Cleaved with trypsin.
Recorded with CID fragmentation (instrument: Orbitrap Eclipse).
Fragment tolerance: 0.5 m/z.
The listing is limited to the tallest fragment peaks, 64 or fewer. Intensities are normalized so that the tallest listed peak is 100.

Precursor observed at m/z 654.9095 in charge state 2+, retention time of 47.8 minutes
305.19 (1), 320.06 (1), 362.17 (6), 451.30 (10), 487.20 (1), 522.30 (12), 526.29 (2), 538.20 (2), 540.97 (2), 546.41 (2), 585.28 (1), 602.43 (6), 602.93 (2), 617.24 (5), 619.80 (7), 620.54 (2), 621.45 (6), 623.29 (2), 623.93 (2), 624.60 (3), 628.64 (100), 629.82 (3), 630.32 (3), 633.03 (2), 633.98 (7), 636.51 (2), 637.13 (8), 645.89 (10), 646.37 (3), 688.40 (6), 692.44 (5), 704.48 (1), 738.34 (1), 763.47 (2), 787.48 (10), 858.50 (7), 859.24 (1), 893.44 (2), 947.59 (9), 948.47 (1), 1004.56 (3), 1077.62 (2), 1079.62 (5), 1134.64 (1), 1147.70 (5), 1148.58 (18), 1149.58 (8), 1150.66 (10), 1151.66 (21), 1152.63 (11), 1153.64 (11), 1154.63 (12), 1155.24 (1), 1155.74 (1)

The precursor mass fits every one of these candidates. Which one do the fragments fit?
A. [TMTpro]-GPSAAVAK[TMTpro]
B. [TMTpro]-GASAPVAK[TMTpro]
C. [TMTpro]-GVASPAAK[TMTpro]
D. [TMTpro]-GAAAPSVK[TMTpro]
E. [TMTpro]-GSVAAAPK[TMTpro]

[TMTpro]-GPSAAVAK[TMTpro], labeled A. Count the b and y ions that match: 12 for A, 8 for B, 7 for C, 5 for D and 5 for E.

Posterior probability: 99%
Annotation:
- y2, 522.30
- p-H2O++, 645.89
- b6, 787.48
- y1, 451.30
- y7, 947.59
- b7, 858.50
- y3, 621.45
- b1, 362.17
- b5, 688.40
- y4, 692.44
- b4, 617.24
- b3, 546.41
- y5, 763.47
- y7 iso1, 948.47